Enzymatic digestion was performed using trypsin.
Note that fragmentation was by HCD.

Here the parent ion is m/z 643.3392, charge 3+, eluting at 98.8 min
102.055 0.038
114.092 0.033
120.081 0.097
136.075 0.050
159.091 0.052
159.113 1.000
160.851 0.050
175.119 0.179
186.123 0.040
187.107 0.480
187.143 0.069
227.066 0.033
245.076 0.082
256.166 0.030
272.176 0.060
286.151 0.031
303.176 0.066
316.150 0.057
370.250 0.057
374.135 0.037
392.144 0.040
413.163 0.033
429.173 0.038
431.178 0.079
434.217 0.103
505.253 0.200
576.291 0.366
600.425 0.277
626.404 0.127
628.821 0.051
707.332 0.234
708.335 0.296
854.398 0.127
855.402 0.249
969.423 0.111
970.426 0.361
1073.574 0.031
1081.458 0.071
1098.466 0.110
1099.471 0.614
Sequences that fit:
#1 TLWIASPQETVNYLHR, probability 30%
Fragment matches:
- 102.055: imm. E
- 136.075: imm. Y
- 159.091: imm. W
- 175.119: y1
- 187.143: a2
- 286.151: y4-NH3²⁺
- 628.821: y10²⁺